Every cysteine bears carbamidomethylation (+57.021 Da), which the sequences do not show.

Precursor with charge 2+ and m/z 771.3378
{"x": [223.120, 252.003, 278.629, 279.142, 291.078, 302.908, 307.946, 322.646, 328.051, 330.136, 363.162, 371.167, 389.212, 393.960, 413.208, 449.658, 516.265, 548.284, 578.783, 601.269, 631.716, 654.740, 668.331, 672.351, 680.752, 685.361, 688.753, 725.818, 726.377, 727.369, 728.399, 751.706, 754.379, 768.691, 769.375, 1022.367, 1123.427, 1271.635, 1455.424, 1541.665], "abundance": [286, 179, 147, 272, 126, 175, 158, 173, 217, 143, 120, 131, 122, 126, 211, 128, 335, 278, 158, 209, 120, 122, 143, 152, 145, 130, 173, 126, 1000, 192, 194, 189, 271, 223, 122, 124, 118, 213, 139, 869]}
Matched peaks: 548.284: y4, 330.136: b3, 601.269: b5, 1123.427: b9, 1541.665: p
Proposed sequence: SQNRDYDDEPFR
Confidence in the match: 0.90
Runners-up: nothing close
Formula: C64H92N20O25; Theoretical neutral mass: 1540.6542 Da; Explained intensity: 19%; Backbone bonds with an ion: 4 of 11; Organism: Saccharomyces cerevisiae

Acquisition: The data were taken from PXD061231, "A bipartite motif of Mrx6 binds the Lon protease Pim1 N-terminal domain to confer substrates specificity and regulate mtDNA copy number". Sample organism: Saccharomyces cerevisiae. Isolated mitochondria solubilised in urea/thiourea, reduced, alkylated, trypsin digested (or on-bead digestion after immunoprecipitation), C18 stage-tip desalting; nano-LC C18 90 min gradient on Impact II Q-TOF, data-dependent top-18 MS/MS. Experimental condition: material: mitochondria. Digestion of the proteins employed trypsin. Instrument of acquisition: impact II. These are deconvoluted peaks, so an ion of higher charge, the precursor included, can appear at its 1+ m/z.